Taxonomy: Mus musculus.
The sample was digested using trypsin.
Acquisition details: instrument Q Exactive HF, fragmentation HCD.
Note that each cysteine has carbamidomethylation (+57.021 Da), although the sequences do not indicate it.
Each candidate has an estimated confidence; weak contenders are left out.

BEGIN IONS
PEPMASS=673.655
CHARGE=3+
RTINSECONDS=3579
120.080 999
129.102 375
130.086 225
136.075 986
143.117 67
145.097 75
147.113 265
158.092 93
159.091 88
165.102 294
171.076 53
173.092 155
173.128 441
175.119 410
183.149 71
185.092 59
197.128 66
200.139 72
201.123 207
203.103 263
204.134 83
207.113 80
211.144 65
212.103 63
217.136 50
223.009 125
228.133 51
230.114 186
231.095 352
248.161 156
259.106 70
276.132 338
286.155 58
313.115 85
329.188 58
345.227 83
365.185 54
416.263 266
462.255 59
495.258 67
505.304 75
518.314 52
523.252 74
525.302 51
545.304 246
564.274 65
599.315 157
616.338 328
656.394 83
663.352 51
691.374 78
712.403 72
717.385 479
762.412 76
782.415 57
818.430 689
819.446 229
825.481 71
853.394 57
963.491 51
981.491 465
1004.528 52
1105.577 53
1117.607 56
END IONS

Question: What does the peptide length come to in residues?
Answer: The peptide has 18 residues.

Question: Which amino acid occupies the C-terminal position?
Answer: The residue is arginine (R).

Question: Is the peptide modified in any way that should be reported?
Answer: Negative.

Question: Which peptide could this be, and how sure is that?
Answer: {"FQQTSFNNAYTTAEAGIR": "99%"}

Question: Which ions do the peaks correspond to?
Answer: 120.08 -> imm. F, 136.08 -> imm. Y, 145.10 -> internal-TA-CO, 158.09 -> y_1-NH3, 173.09 -> internal-TA, 175.12 -> y_1, 185.09 -> internal-TT-H2O, 203.10 -> internal-TT, 212.10 -> internal-QT-H2O, 230.11 -> internal-QT, 259.11 -> b_2-NH3, 276.13 -> b_2, 345.23 -> y_3, 416.26 -> y_4, 545.30 -> y_5, 599.32 -> y_6-NH3, 616.34 -> y_6, 717.39 -> y_7, 818.43 -> y_8, 853.39 -> b_7, 963.49 -> y_9-H2O, 981.49 -> y_9

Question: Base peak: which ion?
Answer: Assignment for m/z 120.080: imm. F, i.e. the immonium ion of phenylalanine.

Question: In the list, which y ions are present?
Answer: y1, y3, y4, y5, y6, y7, y8 and y9.

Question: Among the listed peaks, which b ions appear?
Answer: b2 and b7.

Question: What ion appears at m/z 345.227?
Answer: The ion y_3 accounts for m/z 345.227: the last 3 residues (GIR), charge 1+.